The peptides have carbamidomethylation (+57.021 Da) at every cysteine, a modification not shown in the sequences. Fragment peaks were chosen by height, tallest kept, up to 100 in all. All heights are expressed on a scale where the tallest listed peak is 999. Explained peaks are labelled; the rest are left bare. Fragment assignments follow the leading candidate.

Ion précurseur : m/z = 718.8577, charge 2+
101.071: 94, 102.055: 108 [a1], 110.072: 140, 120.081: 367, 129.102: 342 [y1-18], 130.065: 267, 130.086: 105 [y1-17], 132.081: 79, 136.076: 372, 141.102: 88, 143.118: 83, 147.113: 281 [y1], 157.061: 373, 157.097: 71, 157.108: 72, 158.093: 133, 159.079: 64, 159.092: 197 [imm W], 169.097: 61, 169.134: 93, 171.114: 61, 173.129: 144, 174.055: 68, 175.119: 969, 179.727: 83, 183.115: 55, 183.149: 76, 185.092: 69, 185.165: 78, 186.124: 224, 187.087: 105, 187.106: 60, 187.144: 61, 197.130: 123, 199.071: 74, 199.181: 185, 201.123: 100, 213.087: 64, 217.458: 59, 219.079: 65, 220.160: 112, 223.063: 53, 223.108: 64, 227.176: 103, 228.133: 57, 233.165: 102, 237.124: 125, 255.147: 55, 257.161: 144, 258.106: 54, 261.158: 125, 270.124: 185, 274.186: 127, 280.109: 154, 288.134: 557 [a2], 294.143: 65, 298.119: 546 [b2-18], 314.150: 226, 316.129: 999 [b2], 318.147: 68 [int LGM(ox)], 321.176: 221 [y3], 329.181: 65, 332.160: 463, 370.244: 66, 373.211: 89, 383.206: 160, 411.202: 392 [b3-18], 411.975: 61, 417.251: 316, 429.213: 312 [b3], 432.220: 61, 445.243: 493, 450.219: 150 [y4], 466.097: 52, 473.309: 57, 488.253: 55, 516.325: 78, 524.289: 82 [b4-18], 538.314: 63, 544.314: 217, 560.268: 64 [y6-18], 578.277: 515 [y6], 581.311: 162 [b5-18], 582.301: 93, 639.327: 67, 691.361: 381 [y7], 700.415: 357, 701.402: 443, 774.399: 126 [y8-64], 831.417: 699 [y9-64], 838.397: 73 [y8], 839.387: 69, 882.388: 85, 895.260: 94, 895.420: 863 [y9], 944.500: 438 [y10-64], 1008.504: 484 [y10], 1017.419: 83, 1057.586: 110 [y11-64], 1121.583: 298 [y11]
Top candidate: EWLLGM(ox)LGAESSK, near certain, 99%
Modifications: oxidation on M6 | Theoretical neutral mass: 1435.7017 Da | Bonds covered: 9 of 12 | From protein: DNA topoisomerase 2-alpha (Top2a, Q01320) | Protein positions: 1034-1046 | Protein's organism: Mus musculus | Neutral mass: 1435.701 Da | Order taken from the database: E1-W2, G8-A9

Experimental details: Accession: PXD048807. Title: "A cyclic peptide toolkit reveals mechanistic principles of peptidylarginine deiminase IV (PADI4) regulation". Sampled organism(s): Mus musculus. Sample details: strain: E14 mouse embryonic stem cells; material: cell lysate; genotype: stable expression of human PADI4; extract: cyclic peptide pull-down. Proteins were proteolysed with trypsin. Mass spectrometer Q Exactive, fragmentation HCD.